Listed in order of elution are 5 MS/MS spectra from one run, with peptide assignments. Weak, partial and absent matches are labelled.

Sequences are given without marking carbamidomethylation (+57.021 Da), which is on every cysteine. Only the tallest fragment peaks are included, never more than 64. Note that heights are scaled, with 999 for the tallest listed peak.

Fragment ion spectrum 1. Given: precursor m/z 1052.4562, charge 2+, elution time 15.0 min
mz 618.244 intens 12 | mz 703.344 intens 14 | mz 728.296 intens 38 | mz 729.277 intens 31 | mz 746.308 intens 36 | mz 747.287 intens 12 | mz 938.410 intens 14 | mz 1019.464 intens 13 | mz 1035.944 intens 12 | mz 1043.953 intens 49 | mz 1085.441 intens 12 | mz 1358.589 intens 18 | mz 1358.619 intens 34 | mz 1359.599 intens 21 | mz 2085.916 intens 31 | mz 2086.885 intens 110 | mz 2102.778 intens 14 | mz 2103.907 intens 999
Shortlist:
1) NNTSNSQPQNNSN(deam)QQQSGR (prob. 45%)
2) NNTSNSQPQNN(deam)SNQQQSGR (prob. 30%)
3) none of these (prob. 25%)
The fragments leave the site open.
Fragment assignments (top candidate): b6 618.244, y6 703.344, b7-H2O 728.296, b7-NH3 729.277, b7 746.308, y17^2 938.410, y9 1019.464, precursor-NH3^2 1043.953, b10 1085.441, y12 1358.619, precursor 2103.907

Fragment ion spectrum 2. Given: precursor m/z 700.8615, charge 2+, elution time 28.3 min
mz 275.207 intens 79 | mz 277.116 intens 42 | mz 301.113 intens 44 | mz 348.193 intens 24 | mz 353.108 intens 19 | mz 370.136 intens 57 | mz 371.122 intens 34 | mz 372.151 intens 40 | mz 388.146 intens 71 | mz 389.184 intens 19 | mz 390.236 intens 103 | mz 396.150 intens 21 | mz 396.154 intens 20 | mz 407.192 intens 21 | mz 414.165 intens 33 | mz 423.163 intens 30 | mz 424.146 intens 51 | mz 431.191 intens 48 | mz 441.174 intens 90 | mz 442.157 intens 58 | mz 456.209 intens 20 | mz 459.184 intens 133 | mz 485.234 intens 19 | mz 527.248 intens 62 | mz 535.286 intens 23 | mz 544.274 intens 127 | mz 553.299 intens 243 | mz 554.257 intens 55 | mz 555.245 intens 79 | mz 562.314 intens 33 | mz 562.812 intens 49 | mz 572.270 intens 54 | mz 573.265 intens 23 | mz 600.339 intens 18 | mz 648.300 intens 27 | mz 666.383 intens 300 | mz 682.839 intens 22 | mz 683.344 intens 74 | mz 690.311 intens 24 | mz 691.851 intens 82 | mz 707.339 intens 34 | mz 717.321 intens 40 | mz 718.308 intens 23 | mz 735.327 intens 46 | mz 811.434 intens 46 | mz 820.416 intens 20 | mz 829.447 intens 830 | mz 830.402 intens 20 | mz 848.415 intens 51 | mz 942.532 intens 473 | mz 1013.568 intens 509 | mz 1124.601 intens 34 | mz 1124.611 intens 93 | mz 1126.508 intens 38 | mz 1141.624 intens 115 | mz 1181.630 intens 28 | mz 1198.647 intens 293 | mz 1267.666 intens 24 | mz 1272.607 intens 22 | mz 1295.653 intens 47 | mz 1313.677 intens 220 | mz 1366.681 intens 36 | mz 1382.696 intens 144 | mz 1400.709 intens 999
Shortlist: not identified

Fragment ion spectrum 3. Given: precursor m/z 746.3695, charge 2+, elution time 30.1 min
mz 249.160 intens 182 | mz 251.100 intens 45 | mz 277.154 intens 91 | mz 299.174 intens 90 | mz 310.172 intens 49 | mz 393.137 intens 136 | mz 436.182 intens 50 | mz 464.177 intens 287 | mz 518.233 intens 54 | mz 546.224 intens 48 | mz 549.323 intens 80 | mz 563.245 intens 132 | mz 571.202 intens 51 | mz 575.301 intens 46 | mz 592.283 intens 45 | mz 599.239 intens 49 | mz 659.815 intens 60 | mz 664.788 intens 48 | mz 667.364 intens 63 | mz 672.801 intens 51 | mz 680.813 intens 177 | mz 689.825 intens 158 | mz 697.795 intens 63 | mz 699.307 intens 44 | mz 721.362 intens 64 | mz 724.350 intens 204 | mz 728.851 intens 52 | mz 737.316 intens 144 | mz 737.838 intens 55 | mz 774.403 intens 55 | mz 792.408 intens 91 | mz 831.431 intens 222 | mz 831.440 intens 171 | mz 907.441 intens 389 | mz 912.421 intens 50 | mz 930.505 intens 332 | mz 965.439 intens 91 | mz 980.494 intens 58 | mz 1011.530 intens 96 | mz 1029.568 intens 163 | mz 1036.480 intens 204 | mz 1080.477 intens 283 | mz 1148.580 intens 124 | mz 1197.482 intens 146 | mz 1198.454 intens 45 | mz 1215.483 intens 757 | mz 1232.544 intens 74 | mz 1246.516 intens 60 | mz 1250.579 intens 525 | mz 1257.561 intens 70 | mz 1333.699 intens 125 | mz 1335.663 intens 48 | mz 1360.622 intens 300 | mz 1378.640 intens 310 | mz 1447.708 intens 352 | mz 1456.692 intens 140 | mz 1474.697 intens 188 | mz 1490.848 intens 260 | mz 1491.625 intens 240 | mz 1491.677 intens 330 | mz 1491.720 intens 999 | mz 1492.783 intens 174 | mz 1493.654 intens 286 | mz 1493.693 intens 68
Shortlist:
1) IQGLN(deam)NEFHQYK (prob. 90%)
2) IQGLNN(deam)EFHQYK (prob. 5%)
The fragments leave the site open.
Molecular formula: C67H98N18O21
Protein: DUF3472 domain-containing protein (D1632_14290, A0A3M7LB49)
Organism: Chryseobacterium nematophagum
Fragment assignments (top candidate): b3 299.174, y2 310.172, y4 575.301, b11-NH3^2 664.788, y11-H2O^2 680.813, y11^2 689.825, precursor-NH3^2 737.838, y7 965.439, b9-H2O 1036.480, y8 1080.477, y10 1250.579, y11-H2O 1360.622, y11 1378.640, precursor 1491.720

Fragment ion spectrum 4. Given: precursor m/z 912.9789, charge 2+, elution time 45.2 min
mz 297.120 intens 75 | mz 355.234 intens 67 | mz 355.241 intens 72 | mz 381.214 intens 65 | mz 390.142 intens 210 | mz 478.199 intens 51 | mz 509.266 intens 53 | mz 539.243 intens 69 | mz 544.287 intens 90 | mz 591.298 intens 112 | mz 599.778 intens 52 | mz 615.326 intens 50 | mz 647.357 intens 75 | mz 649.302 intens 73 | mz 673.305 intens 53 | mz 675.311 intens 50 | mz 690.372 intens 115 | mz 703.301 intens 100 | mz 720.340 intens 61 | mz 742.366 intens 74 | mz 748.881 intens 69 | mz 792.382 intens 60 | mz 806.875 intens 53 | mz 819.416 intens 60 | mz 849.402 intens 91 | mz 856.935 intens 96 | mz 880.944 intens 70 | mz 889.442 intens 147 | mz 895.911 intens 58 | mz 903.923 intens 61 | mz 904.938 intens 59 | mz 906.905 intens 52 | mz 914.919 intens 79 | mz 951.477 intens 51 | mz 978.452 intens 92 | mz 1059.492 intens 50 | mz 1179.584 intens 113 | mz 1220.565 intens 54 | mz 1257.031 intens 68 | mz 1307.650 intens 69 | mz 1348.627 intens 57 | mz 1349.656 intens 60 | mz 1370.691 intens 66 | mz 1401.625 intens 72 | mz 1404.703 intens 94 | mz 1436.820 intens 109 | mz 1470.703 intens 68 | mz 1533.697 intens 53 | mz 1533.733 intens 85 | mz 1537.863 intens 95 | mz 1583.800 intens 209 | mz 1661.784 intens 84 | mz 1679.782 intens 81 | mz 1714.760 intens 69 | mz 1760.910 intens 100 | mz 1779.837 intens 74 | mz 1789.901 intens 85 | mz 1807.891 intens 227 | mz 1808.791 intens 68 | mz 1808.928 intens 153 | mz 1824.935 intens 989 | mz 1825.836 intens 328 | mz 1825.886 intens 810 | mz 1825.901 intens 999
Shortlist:
1) IQLYQNQ(deam)VFVTDEVK (prob. 60%)
2) IQLYQN(deam)QVFVTDEVK (prob. 25%)
3) none of these (prob. 15%)
The fragments leave the site open.
Protein: Chaperone protein HtpG (htpG, A0A3M7TIL3)
Organism: Chryseobacterium nematophagum
Fragment assignments (top candidate): b3 355.234, y5 591.298, y6 690.372, y7-H2O 819.416, b7 889.442, y10 1179.584, y11 1307.650, y12 1470.703, y13 1583.800, b14-NH3 1661.784, precursor 1824.935

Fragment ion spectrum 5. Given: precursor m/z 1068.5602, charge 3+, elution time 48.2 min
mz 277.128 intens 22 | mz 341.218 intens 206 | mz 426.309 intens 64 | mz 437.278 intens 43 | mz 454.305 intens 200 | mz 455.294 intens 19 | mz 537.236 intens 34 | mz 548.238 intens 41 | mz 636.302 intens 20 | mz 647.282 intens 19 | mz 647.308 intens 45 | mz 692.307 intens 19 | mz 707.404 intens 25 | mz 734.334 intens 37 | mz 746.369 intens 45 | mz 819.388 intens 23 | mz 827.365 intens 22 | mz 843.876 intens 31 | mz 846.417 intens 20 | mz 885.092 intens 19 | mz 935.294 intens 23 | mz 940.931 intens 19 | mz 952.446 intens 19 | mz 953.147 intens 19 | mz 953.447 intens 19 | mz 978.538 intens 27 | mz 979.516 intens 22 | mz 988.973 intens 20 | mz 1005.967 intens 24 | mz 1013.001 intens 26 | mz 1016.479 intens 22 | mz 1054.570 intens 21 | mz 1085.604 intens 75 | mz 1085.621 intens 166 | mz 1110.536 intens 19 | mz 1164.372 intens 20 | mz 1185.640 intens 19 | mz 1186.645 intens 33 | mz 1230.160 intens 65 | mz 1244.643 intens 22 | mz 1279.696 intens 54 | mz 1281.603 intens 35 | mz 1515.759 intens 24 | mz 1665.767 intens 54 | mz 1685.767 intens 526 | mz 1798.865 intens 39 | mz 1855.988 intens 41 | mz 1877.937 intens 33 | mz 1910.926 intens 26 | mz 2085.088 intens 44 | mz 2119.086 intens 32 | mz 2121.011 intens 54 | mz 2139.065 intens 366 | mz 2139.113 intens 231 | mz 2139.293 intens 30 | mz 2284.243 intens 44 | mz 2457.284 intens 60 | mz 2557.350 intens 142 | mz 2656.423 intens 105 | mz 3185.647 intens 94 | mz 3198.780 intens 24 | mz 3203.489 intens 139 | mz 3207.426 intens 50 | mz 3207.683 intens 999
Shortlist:
1) VGDEFVVSSAKN(deam)IESVEVIDGSGRVVNQIR (prob. 20%)
2) VGDEFVVSSAKNIESVEVIDGSGRVVNQIR with an M+1 precursor (prob. 15%)
3) none of these (prob. 65%)
Deamidation and a 13C precursor both add about 1 Da.
Fragment assignments (top candidate): b5 548.238, b6 647.308, b7 746.369, y10 1085.621, y28-NH3^2 1515.759, y19 2085.088, b20 2119.086, y21 2284.243, y24 2557.350, y25 2656.423

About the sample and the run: organism=Chryseobacterium nematophagum. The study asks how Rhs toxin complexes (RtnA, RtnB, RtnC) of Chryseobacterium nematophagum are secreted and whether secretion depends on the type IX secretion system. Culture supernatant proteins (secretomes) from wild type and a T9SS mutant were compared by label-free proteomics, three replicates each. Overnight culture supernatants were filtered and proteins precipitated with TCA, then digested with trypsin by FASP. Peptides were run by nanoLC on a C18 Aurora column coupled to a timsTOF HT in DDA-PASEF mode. Conditions of this sample: material: culture supernatant (secreted proteins); genotype: wild type; time: overnight culture; extract: TCA precipitation. Digestion of the proteins employed trypsin. Which instrument? timsTOF HT.